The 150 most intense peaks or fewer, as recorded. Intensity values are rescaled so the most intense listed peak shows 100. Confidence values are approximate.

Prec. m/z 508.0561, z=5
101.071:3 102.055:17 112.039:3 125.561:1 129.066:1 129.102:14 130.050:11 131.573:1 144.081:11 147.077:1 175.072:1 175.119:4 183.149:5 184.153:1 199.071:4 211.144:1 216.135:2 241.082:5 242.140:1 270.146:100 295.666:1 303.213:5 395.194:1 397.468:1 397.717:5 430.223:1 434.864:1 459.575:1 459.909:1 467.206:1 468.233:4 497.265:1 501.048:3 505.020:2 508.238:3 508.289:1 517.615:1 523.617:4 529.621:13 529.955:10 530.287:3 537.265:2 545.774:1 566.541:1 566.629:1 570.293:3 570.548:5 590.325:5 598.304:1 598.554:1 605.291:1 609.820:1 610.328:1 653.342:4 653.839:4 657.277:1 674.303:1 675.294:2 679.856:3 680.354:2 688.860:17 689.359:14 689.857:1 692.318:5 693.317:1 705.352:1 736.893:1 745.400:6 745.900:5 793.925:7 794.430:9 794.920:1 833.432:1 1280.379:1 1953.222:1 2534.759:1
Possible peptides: {"[Acetyl]-SESSSKSSQPLASKQEKDGTEKR": "99%"}
Elemental formula: C102H174N32O43 | Precursor mass error: +1.1 ppm | Matched intensity: 44% | From protein: High mobility group protein HMG-I/HMG-Y (HMGA1, P17096) | Position in protein: 2-24 | Protein's organism: Homo sapiens | Observed mass: 2535.244 Da | Order not fixed by the main ion series: E2-Q9, Q15-K17, G19-E21
Explained peaks:
- Q immonium, 101.071
- a1, 102.055
- b1, 130.050
- y1, 175.119
- b2-H2O, 241.082
- y5++, 295.666
- y2, 303.213
- y12+++, 459.575
- y12+++ M+1, 459.909
- y13+++, 497.265
- y14+++, 529.621
- y14+++ M+1, 529.955
- y14+++ M+2, 530.287
- y9-NH3++, 537.265
- y9++, 545.774
- y5, 590.325
- y10++, 609.820
- y10++ M+1, 610.328
- y11++, 653.342
- y11++ M+1, 653.839
- y12-H2O++, 679.856
- y12-H2O++ M+1, 680.354
- y12++, 688.860
- y12++ M+1, 689.359
- y12++ M+2, 689.857
- y6, 705.352
- y13-NH3++, 736.893
- y13++, 745.400
- y13++ M+1, 745.900
- y14++, 793.925
- y14++ M+1, 794.430

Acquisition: Sample organism: Homo sapiens. Experimental condition: material: cells; extract: streptavidin-enriched probe-labelled cysteine peptides; method: light/heavy isotopic azido-biotin labelling, quantification. The proteins underwent trypsin digestion. Fragmentation was carried out by HCD.